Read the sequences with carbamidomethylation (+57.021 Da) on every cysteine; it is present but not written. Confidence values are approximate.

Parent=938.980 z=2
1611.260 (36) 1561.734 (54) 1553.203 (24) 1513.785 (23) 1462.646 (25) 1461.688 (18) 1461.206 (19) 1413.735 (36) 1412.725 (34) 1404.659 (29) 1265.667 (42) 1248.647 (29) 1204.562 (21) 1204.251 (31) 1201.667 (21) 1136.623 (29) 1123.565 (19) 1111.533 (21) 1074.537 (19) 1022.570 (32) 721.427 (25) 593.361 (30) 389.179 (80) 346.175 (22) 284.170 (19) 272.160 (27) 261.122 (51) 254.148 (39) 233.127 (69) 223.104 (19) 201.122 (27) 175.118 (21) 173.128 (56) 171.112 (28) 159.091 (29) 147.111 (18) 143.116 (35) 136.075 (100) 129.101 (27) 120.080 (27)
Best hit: ISYTFENTTVQSVLFK - 90%
Modified residues: none | Matched intensity: 42% | Backbone bonds with an ion: 9 of 15 | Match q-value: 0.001 | Precursor neutral mass: 1875.945 Da | Residues the ladder does not order: I1-S2, T8-V10, S12-F15
Fragment annotation:
120.080: imm(F)
129.101: y1-H2O
136.075: imm(Y)
147.111: y1
173.128: a2
201.122: b2
346.175: b3-H2O
593.361: y5
721.427: y6
1022.570: y9
1136.623: y10
1248.647: y11-NH3
1265.667: y11
1412.725: y12
1413.735: y12 isotope
1513.785: y13

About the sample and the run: Protease used: trypsin. Precursors were fragmented using HCD; instrument: LTQ Orbitrap Elite.